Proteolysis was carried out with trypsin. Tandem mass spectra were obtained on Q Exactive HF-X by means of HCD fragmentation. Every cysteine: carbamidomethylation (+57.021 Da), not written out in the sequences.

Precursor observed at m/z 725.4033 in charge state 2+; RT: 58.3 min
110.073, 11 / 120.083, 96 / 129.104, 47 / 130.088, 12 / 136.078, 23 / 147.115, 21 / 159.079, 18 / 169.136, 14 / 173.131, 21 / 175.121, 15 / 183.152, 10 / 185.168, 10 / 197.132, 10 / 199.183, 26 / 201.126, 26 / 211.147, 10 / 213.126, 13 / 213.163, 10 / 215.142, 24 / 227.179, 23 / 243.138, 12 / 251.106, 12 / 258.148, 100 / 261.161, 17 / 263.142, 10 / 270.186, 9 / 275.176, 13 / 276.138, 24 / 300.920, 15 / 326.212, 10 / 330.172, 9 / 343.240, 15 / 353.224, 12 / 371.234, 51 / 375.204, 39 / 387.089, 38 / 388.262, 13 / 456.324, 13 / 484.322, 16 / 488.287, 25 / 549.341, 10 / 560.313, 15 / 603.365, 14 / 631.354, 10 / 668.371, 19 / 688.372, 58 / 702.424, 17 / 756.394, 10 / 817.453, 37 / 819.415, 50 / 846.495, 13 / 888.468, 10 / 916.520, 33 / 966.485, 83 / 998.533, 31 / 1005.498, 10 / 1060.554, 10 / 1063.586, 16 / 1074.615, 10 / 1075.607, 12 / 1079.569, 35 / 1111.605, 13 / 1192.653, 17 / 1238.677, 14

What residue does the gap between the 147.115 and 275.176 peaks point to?
Difference 128.061, in line with glutamine (Q) (residue mass 128.059).

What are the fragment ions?
  147.115 y1+
  275.176 y2+
  388.262 y3+
  560.313 y5+
  631.354 y6+
  688.372 y7+
  819.415 y8+
  966.485 y9+
  1079.569 y10+
  1192.653 y11+
  159.079 b2+
  258.148 b3+
  371.234 b4+
  484.322 b5+
  129.104 y1-H2O+
  130.088 y1-NH3+
  353.224 b4-H2O+
  343.240 a4+
  456.324 a5+
  185.168 internal-VL-CO
  199.183 internal-LL-CO
  213.163 internal-VL
  227.179 internal-LL
  270.186 internal-GVL
  120.083 imm(F)

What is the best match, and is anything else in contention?
TGVLLFMGAGDIQK, probability 99%
Looks chimeric with: EIKPVSTGADLFVDTLINNK (3+, m/z 725.41): b2+ 243.138, y2+ 261.161, y3+ 375.204, y4+ 488.287, y6+ 702.424, y7+ 817.453, y8+ 916.520, b10+ 998.533